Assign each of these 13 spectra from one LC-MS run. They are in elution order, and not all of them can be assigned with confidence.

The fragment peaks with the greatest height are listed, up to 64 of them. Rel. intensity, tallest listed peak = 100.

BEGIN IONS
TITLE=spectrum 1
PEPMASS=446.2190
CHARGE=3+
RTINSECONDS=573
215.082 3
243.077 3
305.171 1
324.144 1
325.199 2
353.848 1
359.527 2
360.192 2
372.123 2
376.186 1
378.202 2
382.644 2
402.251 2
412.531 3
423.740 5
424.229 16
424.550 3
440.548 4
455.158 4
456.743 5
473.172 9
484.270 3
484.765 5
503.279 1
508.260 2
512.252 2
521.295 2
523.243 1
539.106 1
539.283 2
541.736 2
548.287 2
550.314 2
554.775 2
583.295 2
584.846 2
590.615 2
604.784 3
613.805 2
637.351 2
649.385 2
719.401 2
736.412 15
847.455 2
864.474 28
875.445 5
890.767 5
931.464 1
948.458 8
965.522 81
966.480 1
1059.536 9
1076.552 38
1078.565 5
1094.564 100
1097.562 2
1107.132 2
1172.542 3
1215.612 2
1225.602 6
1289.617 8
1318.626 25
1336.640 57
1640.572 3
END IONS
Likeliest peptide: (pyro)-QMETQSSMRKK
Est. probability: 99%
Modified residues: cyclisation to pyroglutamate on the N-terminus | Molecular formula: C53H93N17O19S2 | Calculated mass: 1335.6275 Da | Precursor mass error: +5.7 ppm
Interpreted peaks: 215.082 [a2], 243.077 [b2], 325.199 [y5(2+)], 360.192 [y6-NH3(2+)], 372.123 [b3], 423.740 [y7-H2O(2+)], 424.229 [y7-NH3(2+)], 440.548 [precursor-NH3(3+)], 455.158 [b4-H2O], 473.172 [b4], 503.279 [int. SMRK], 604.784 [y10-NH3(2+)], 649.385 [y5], 736.412 [y6], 847.455 [y7-NH3], 864.474 [y7], 965.522 [y8], 1076.552 [y9-H2O], 1094.564 [y9], 1225.602 [y10], 1336.640 [precursor]

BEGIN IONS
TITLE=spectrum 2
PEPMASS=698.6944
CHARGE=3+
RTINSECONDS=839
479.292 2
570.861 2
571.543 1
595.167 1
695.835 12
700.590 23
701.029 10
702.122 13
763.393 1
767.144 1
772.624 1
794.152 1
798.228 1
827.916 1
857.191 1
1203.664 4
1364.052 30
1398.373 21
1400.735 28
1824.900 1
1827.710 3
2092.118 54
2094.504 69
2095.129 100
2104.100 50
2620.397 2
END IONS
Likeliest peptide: unassigned

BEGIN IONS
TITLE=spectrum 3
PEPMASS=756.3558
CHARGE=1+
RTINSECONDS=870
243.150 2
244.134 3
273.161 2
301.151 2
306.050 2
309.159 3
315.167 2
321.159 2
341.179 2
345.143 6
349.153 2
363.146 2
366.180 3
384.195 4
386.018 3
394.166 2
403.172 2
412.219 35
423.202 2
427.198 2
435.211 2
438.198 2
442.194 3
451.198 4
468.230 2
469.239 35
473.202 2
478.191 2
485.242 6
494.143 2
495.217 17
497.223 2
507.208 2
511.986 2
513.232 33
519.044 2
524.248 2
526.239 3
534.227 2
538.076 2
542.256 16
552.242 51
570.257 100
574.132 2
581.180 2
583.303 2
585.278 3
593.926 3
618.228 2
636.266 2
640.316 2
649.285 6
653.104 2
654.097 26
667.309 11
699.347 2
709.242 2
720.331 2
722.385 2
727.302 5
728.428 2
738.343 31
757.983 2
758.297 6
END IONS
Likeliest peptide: GETGPAGPA
Est. probability: 75%
Other candidates: AGESPAGPA [15%]; TGEGPAGAP [5%]
Interpreted peaks (best match): 244.134 [y3], 315.167 [y4], 345.143 [b4], 412.219 [y5], 442.194 [b5], 469.239 [y6], 485.242 [a6], 495.217 [b6-H2O], 513.232 [b6], 542.256 [a7], 552.242 [b7-H2O], 570.257 [b7], 649.285 [b8-H2O], 667.309 [b8], 699.347 [y8], 738.343 [precursor-H2O]

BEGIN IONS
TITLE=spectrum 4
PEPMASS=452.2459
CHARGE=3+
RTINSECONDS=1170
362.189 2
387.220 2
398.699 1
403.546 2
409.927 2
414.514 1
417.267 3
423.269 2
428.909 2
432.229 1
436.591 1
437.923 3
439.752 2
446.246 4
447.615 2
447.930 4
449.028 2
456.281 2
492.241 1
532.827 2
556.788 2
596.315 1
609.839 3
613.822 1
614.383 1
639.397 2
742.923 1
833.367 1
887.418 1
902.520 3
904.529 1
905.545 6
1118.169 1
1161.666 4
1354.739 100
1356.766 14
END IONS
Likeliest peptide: unknown

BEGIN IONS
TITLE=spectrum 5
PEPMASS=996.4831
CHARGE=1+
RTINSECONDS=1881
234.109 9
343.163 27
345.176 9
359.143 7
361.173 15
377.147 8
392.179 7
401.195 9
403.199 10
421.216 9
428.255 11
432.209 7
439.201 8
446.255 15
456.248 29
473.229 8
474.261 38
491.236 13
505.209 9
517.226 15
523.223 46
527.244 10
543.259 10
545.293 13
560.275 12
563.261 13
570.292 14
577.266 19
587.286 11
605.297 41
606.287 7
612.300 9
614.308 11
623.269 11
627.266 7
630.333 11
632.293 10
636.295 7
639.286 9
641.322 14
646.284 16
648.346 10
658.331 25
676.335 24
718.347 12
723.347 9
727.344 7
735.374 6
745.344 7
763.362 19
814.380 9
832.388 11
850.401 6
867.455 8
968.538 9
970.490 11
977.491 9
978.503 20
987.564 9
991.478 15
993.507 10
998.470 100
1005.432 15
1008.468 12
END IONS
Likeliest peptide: SVSSIMASSQ
Est. probability: 98%
Modified residues: none | Molecular formula: C39H69N11O17S | Calculated mass: 995.4594 Da | Precursor mass error: +16.5 ppm
Interpreted peaks: 234.109 [y2], 361.173 [b4], 377.147 [int. MASS], 392.179 [y4], 403.199 [int. SIMA], 456.248 [b5-H2O], 474.261 [b5], 505.209 [y5-H2O], 523.223 [y5], 587.286 [b6-H2O], 605.297 [b6], 636.295 [y6], 648.346 [a7], 658.331 [b7-H2O], 676.335 [b7], 723.347 [y7], 735.374 [a8], 763.362 [b8], 832.388 [b9-H2O], 850.401 [b9]

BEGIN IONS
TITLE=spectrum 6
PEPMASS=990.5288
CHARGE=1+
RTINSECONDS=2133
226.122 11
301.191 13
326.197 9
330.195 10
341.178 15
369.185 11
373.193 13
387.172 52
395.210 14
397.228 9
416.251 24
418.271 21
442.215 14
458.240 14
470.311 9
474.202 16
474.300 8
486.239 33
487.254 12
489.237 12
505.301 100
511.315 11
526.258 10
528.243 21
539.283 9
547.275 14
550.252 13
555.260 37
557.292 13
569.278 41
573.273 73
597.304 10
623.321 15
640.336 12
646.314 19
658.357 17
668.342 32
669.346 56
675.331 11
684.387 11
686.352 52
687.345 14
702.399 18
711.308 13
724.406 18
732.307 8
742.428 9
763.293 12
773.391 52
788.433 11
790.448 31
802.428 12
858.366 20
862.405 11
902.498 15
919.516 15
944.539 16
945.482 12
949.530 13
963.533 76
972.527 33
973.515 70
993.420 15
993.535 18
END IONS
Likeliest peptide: AEWVSLSKA
Est. probability: 99%
Modified residues: none | Molecular formula: C45H71N11O14 | Calculated mass: 989.5182 Da | Precursor mass error: +3.4 ppm
Interpreted peaks: 373.193 [int. WVS], 387.172 [b3], 416.251 [int. SLSK], 418.271 [y4], 458.240 [a4], 486.239 [b4], 505.301 [y5], 555.260 [b5-H2O], 573.273 [b5], 658.357 [a6], 668.342 [b6-H2O], 686.352 [b6], 687.345 [b6 M+1], 773.391 [b7], 790.448 [y7], 919.516 [y8], 972.527 [precursor-H2O], 973.515 [precursor-NH3]

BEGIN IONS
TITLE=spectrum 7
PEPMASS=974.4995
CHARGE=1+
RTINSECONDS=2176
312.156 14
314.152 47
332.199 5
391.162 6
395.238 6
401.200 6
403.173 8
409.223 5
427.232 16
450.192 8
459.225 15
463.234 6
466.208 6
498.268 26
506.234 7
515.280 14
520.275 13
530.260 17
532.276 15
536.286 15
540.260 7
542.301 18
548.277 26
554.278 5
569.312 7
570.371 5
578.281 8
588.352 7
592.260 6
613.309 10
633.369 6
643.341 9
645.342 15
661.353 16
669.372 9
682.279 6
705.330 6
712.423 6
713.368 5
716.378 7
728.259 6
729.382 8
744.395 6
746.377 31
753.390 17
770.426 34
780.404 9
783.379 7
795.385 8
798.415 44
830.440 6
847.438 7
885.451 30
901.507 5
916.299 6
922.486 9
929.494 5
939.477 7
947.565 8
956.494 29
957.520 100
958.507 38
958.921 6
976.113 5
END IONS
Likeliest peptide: EVTFALHSA
Est. probability: 99%
Modified residues: none | Molecular formula: C44H67N11O14 | Calculated mass: 973.4869 Da | Precursor mass error: +5.5 ppm
Interpreted peaks: 314.152 [y3], 332.199 [int. FAL], 409.223 [y4-H2O], 427.232 [y4], 459.225 [b4-H2O], 498.268 [y5], 520.275 [a5], 530.260 [b5-H2O], 548.277 [b5], 633.369 [a6], 643.341 [b6-H2O], 645.342 [y6], 661.353 [b6], 746.377 [y7], 770.426 [a7], 780.404 [b7-H2O], 798.415 [b7], 885.451 [b8], 956.494 [precursor-H2O]

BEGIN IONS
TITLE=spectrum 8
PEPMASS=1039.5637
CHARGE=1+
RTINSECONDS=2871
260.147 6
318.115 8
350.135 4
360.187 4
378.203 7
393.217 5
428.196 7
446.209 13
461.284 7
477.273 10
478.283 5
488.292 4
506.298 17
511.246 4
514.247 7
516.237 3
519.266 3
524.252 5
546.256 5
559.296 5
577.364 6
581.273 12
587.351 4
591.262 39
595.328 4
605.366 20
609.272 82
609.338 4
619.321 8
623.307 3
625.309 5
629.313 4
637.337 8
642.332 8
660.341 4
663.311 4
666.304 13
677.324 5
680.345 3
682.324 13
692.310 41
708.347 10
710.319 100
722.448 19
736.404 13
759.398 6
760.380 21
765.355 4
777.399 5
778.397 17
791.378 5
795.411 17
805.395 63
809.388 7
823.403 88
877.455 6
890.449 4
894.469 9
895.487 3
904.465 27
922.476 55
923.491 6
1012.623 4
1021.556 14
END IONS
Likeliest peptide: DAMKYTIVV
Est. probability: 99%
Modified residues: none | Molecular formula: C47H78N10O14S | Calculated mass: 1038.5420 Da | Precursor mass error: +13.9 ppm
Interpreted peaks: 260.147 [int. MK], 318.115 [b3], 378.203 [int. YTI], 393.217 [int. KYT], 428.196 [b4-H2O], 446.209 [b4], 477.273 [int. YTIV], 478.283 [int. YTIV M+1], 506.298 [int. KYTI], 524.252 [int. MKYT], 581.273 [a5], 591.262 [b5-H2O], 609.272 [b5], 682.324 [a6], 692.310 [b6-H2O], 710.319 [b6], 722.448 [y6], 795.411 [a7], 805.395 [b7-H2O], 823.403 [b7], 894.469 [a8], 895.487 [a8 M+1], 904.465 [b8-H2O], 922.476 [b8], 923.491 [b8 M+1]

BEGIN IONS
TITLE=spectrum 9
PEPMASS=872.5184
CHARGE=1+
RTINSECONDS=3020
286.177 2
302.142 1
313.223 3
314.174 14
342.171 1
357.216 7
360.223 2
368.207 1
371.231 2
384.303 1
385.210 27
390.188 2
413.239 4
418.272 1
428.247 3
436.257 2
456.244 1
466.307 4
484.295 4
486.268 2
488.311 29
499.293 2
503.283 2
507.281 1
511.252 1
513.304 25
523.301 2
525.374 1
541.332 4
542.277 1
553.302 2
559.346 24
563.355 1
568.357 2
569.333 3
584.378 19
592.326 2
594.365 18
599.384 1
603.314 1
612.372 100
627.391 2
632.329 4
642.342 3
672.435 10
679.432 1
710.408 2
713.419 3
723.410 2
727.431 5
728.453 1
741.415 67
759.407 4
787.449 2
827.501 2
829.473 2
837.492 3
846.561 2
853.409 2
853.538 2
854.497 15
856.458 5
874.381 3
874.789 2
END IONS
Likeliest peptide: AEIAKVEL
Est. probability: 99%
Modified residues: none | Molecular formula: C39H69N9O13 | Calculated mass: 871.5015 Da | Precursor mass error: +11.0 ppm
Interpreted peaks: 286.177 [a3], 313.223 [int. IAK], 314.174 [b3], 357.216 [a4], 360.223 [y3], 385.210 [b4], 428.247 [int. AKVE], 488.311 [y4], 513.304 [b5], 541.332 [y5-H2O], 559.346 [y5], 584.378 [a6], 594.365 [b6-H2O], 612.372 [b6], 672.435 [y6], 713.419 [a7], 723.410 [b7-H2O], 741.415 [b7], 854.497 [precursor-H2O]

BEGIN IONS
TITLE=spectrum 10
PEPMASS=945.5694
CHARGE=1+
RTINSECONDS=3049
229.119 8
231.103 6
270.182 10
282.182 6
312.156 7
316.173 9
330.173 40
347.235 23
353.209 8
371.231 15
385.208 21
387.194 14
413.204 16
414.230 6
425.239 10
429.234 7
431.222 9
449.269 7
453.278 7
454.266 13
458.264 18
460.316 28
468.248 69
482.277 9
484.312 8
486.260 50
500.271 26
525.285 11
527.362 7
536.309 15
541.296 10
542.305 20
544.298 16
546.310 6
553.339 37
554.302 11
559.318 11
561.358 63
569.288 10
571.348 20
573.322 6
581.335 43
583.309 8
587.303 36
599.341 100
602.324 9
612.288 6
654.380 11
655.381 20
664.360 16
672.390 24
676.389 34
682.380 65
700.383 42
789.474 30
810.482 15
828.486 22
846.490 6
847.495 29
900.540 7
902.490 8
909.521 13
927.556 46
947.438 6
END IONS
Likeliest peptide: GVLDTLTKV
Est. probability: 99%
Modified residues: none | Molecular formula: C42H76N10O14 | Calculated mass: 944.5542 Da | Precursor mass error: +8.3 ppm
Interpreted peaks: 229.119 [int. LD], 270.182 [b3], 347.235 [y3], 385.208 [b4], 429.234 [int. VLDT], 431.222 [int. DTLT], 458.264 [a5], 460.316 [y4], 468.248 [b5-H2O], 486.260 [b5], 561.358 [y5], 571.348 [a6], 581.335 [b6-H2O], 599.341 [b6], 672.390 [a7], 676.389 [y6], 682.380 [b7-H2O], 700.383 [b7], 789.474 [y7], 810.482 [b8-H2O], 828.486 [b8], 927.556 [precursor-H2O]

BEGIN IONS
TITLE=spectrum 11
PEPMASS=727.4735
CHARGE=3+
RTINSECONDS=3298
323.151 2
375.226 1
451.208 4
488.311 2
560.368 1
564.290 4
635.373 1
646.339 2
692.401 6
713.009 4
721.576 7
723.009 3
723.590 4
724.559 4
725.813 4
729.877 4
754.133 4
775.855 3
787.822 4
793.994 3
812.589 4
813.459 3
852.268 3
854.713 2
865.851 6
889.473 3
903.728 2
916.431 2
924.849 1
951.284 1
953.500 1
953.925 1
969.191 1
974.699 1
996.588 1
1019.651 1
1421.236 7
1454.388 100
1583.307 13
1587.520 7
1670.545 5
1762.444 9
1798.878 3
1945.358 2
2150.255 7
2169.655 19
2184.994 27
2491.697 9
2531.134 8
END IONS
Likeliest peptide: unidentified

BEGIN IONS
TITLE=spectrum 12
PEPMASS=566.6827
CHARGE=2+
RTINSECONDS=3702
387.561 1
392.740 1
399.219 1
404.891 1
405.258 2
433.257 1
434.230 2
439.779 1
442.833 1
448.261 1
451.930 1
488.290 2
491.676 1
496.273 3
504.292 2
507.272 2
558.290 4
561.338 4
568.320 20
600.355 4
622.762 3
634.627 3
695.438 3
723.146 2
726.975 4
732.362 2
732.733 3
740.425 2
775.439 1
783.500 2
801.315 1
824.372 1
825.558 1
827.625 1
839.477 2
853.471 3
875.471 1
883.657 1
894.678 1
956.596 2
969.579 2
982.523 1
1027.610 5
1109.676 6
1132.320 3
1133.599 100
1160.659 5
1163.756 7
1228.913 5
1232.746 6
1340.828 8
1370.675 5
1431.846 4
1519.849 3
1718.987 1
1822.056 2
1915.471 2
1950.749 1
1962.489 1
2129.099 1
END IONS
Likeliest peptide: not identified

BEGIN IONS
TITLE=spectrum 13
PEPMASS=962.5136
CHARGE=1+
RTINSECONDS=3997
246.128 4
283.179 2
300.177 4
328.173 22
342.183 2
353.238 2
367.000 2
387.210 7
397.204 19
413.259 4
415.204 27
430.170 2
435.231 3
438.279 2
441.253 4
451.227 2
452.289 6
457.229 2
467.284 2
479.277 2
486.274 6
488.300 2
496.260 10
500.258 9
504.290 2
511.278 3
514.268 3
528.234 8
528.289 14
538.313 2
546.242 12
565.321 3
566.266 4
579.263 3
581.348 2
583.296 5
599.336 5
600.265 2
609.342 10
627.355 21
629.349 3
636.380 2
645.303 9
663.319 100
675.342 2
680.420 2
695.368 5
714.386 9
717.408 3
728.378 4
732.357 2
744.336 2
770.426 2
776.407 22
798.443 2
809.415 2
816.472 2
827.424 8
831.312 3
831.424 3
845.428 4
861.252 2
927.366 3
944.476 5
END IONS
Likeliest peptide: SVLPMVSMV
Est. probability: 98%
Modified residues: none | Molecular formula: C42H75N9O12S2 | Calculated mass: 961.4977 Da | Precursor mass error: +9.0 ppm
Interpreted peaks: 328.173 [int. PMV], 342.183 [int. LPM], 415.204 [int. PMVS], 435.231 [y4], 441.253 [int. VLPM], 528.289 [b5], 546.242 [int. PMVSM], 566.266 [y5], 609.342 [b6-H2O], 627.355 [b6], 645.303 [y6-H2O], 663.319 [y6], 714.386 [b7], 776.407 [y7], 827.424 [b8-H2O], 845.428 [b8]

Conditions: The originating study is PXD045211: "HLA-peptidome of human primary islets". The material is from Homo sapiens. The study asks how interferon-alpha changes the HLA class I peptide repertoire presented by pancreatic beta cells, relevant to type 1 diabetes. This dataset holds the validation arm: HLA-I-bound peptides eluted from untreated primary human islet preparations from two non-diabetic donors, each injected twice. Sample details: material: pancreatic islets; clinical group: non-diabetic donor; treatment: none (untreated); extract: HLA class I-bound peptides (W6/32 immunoprecipitation). No protease was added before measurement. Analysis was carried out on timsTOF SCP.